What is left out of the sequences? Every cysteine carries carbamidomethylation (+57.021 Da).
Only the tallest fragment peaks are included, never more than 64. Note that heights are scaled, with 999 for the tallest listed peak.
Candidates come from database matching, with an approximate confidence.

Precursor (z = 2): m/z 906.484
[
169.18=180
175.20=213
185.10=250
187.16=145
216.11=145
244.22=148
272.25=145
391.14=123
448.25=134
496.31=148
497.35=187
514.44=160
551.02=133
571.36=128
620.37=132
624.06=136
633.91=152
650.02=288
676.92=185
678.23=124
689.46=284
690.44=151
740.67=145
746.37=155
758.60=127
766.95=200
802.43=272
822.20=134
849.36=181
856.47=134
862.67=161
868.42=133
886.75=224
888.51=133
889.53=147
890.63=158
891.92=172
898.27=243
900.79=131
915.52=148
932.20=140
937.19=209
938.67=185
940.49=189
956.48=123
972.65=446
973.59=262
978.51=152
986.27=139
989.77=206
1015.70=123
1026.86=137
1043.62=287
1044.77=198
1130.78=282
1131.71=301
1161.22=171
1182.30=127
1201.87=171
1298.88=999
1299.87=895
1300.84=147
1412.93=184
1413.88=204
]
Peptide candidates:
1) LASQNPASAGLLQLSADR - confident, 99%
Chemical formula: C76H130N24O27 | Share of listed intensity explained: 48% | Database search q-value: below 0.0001 | Protein: Alpha-tubulin suppressor protein (TGME49_267450, S8F255) | Position in protein: 420-437 | Organism: Toxoplasma gondii
Peak labels: 1298.88 (y13) | 1299.87 (y13 isotope) | 972.65 (y9) | 650.02 (y13 2+) | 1043.62 (y10) | 689.46 (y6) | 1130.78 (y11) | 802.43 (y7) | 973.59 (y9 isotope) | 185.10 (b2) | 175.20 (y1) | 1044.77 (y10 isotope) | 497.35 (b5-NH3) | 1412.93 (y14) | 1201.87 (y12) | 514.44 (b5) | 690.44 (y6 isotope) | 244.22 (a3) | 496.31 (b5-H2O) | 915.52 (y8) | 272.25 (b3) | 448.25 (y4)

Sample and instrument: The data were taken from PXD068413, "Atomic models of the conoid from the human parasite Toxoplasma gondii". Species sampled: Toxoplasma gondii. The proteins were cleaved with trypsin. Instrument | Orbitrap Eclipse. Fragment m/z values are accurate only to about 0.5.